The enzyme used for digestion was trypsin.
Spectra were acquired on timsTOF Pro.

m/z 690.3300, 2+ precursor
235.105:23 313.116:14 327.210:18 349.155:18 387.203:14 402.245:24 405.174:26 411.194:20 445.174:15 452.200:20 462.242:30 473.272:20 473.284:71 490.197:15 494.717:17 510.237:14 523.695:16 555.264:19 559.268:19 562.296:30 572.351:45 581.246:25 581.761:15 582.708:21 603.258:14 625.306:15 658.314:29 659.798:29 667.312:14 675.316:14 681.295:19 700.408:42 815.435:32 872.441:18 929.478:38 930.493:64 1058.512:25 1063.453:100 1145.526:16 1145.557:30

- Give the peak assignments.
  402.245 y3, 473.284 y4, 572.351 y5, 700.408 y7, 815.435 y8, 929.478 y10, 1058.512 y11, 1145.557 y12, 235.105 b2, 490.197 b5-H2O

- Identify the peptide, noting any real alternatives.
  AYSEGGDGAVAQVR
Certainty: secure, 99%
Close rivals: none